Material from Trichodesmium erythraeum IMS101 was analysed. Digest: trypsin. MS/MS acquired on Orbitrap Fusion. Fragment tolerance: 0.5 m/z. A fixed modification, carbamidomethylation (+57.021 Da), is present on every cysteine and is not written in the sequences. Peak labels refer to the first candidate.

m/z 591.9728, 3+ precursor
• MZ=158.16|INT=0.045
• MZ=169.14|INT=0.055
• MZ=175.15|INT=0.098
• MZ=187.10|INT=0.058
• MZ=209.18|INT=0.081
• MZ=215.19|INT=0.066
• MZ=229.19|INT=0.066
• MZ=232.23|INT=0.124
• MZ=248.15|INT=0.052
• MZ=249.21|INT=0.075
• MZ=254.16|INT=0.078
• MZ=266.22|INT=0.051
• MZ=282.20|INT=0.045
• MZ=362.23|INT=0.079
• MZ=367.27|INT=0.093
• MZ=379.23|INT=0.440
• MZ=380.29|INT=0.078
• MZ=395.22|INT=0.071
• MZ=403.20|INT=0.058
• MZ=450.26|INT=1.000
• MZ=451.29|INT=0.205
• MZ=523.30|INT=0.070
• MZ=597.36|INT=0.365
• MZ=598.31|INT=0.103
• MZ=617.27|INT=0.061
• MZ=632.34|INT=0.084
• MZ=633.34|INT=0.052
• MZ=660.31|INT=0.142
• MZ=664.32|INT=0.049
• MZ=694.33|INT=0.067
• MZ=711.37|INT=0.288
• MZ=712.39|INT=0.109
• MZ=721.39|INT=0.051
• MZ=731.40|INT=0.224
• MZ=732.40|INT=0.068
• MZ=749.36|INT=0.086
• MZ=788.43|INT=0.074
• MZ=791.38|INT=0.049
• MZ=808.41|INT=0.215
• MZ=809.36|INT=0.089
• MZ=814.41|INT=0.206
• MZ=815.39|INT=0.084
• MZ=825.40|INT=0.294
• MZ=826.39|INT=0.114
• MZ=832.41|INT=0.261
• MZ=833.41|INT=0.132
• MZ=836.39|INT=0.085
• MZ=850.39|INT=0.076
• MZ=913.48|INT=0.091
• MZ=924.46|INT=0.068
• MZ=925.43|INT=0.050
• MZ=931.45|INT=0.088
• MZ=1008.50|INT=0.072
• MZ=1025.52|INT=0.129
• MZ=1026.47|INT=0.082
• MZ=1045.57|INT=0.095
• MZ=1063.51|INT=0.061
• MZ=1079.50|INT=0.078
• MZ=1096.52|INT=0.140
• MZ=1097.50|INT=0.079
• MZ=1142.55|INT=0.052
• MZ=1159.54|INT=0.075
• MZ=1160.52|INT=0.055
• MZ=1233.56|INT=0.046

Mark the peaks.
  175.15 y1 +R
  232.23 y2 +G
  379.23 y3 +F
  450.26 y4 +A
  597.36 y5 +F
  711.37 y6 +N
  825.40 y7 +N
  924.46 y8 +V
  1025.52 y9 +T
  1096.52 y10 +A
  1233.56 y11 +H
  617.27 y11^2
  187.10 b2 +EG
  749.36 b7
  850.39 b8 +T
  1063.51 b10 +VN
  158.16 y1-NH3
  215.19 y2-NH3
  362.23 y3-NH3
  694.33 y6-NH3
  808.41 y7-NH3
  1008.50 y9-NH3
  1079.50 y10-NH3
  169.14 b2-H2O
  282.20 b3-H2O
  395.22 b4-H2O
  660.31 b6-H2O
  731.40 b7-H2O
  832.41 b8-H2O
  931.45 b9-H2O
  1045.57 b10-H2O
  791.38 b15-H2O^2
  721.39 a7
  814.41 y15-NH3^2 or y15-H2O^2
  380.29 y3 iso1
  451.29 y4 iso1
  598.31 y5 iso1
  712.39 y6 iso1
  809.36 y7-NH3 iso1
  826.39 y7 iso1
  833.41 b8-H2O iso1
  925.43 y8 iso1
  1026.47 y9 iso1
  1097.50 y10 iso1

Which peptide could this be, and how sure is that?
EGIIQHATVNNFAFGR, 99%

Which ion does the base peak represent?
m/z 450.26 = y4; the last 4 residues (AFGR), charge 1+.